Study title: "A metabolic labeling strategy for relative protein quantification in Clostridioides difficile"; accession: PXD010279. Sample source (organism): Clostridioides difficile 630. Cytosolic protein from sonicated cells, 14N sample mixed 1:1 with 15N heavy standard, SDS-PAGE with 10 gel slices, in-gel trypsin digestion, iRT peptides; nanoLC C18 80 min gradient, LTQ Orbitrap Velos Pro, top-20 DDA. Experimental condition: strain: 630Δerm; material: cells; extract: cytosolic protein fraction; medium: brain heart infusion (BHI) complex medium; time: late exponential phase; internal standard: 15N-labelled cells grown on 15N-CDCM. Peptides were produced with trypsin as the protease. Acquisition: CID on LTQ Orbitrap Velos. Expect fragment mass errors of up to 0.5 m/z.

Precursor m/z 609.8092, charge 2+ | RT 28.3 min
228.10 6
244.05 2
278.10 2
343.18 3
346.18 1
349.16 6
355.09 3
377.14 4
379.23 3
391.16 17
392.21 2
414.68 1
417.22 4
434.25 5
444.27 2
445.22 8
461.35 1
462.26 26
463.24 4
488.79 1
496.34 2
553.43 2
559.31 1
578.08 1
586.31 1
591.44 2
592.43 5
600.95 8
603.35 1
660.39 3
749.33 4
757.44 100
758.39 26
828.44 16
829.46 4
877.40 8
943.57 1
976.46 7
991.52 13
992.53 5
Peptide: INYAPGPTETR
Confidence in the match: 99%
Modified residues: none | Elemental formula: C53H83N15O18 | Calculated monoisotopic mass: 1217.6041 Da | Share of listed intensity explained: 81% | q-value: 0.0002 | Taxon: Clostridioides difficile | Order taken from the database: I1-N2, G6-R11
Interpreted peaks:
228.10 6 b2
244.05 2 none
278.10 2 none
343.18 3 none
346.18 1 none
349.16 6 none
355.09 3 none
377.14 4 none
379.23 3 y7(2+)
391.16 17 b3
392.21 2 b3 13C
414.68 1 none
417.22 4 none
434.25 5 a4
444.27 2 b4-H2O
445.22 8 b4-NH3
461.35 1 none
462.26 26 b4
463.24 4 b4 13C
488.79 1 none
496.34 2 y9(2+)
553.43 2 none
559.31 1 b5
578.08 1 none
586.31 1 none
591.44 2 none
592.43 5 none
600.95 8 precursor-H2O(2+)
603.35 1 none
660.39 3 y6
749.33 4 none
757.44 100 y7
758.39 26 y7 13C
828.44 16 y8
829.46 4 y8 13C
877.40 8 none
943.57 1 none
976.46 7 none
991.52 13 y9
992.53 5 y9 13C